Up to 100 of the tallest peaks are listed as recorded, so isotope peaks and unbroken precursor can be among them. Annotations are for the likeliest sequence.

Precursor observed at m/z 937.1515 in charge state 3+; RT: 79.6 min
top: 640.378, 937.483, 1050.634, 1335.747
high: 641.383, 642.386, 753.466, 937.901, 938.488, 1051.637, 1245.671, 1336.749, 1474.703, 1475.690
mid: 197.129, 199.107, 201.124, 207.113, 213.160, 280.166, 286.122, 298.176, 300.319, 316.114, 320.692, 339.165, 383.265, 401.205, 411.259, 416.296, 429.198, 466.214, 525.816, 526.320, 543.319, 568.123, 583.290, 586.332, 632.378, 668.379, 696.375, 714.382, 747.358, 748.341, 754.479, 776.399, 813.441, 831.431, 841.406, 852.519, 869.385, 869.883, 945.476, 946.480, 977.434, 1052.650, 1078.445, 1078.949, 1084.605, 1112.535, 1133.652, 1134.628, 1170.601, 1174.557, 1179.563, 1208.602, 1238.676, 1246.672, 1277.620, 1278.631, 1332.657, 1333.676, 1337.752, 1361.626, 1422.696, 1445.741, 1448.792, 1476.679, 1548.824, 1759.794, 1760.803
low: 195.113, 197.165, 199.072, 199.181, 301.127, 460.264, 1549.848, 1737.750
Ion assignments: y5 (543.32) | y6 +P (640.38) | y6^2 (320.69) | y7 +I (753.47) | y8 +V (852.52) | y10 +PT (1050.63) | y10^2 (525.82) | y12 +GM (1238.68) | y13 +P (1335.75) | y13^2 (668.38) | b2 +WN (301.13) | b11 (1361.63) | b12 +I (1474.70) | b15 +PGM (1759.79) | int(PP) (195.11) | int(PT) (199.11) | int(TV) (201.12) | int(VI) (213.16) | int(PTV-H2O) (280.17) | int(PGM) (286.12) | int(PTV) (298.18) | int(TVIP) (411.26) | int(PGMPTV) (583.29) | y10^2 iso1 (526.32) | y6 iso1 (641.38) | y10 iso1 (1051.64) | y13 iso1 (1336.75) | y13 iso2 (1337.75) | b15 iso1 (1760.80)
Best hit: WNQDTMEQKTVIPGMPTVIPPGLTR
Assignment confidence: strong, 90%
Calculated monoisotopic mass: 2808.4303 Da; Matched intensity: 47%; Cleavages seen: 9 of 24; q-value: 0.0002; Taxon: Mus musculus

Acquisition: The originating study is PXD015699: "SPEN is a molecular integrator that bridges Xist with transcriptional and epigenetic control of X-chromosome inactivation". Biological source: Mus musculus. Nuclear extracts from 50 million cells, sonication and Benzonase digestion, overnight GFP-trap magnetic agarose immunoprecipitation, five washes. Sample conditions: material: nuclear extract; extract: GFP-trap immunoprecipitate. The digest was prepared with trypsin. MS instrument: Q Exactive HF-X | fragmentation: HCD.